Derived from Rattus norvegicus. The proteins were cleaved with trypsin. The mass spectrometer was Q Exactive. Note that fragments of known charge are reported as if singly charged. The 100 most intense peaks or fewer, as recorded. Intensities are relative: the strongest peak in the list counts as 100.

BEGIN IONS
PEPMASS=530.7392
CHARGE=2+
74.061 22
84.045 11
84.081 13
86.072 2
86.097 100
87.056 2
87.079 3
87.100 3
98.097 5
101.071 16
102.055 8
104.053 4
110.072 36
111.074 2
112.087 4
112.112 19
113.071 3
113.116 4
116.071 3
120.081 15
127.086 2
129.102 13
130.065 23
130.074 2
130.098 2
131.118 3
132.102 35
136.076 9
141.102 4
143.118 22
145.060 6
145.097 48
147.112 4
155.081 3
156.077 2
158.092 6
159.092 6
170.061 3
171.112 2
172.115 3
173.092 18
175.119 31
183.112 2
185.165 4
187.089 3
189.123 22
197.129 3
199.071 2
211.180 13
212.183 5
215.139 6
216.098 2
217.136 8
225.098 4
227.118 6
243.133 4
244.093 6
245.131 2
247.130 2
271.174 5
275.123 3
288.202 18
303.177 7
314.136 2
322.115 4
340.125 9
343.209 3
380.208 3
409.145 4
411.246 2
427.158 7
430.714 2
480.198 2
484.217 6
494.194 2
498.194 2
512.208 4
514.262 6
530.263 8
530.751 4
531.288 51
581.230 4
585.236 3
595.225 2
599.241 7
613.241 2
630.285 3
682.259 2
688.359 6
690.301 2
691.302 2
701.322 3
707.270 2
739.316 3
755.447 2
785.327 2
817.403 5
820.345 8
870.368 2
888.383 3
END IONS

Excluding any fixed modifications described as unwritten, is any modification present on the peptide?
No, nothing to report.

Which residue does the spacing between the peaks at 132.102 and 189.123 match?
The gap amounts to 57.021; the matching residue is glycine (G) at residue mass 57.021.

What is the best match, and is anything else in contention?
* TASDHSWSGL (0.99)

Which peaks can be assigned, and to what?
immonium L/I (86.097) | a2 (145.097) | immonium H (110.072) | y1 (132.102) | y2 (189.123) | a1 (74.061) | b2 (173.092) | internal SDH (340.125) | internal SDHS (427.158) | b6 (599.241) | immonium W (159.092) | internal SG (145.060) | a5 (484.217) | internal HS (225.098) | internal SDH-H2O (322.115) | b6-H2O (581.230) | b5 (512.208) | b2-H2O (155.081) | y8 (888.383) | immonium L/I+i (87.100) | y2-H2O (171.112) | immonium H+i (111.074) | y8-H2O (870.368) | b7 (785.327)

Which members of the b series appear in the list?
b2, b5, b6 and b7.

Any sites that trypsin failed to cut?
Zero missed sites.

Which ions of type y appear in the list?
y1, y2 and y8.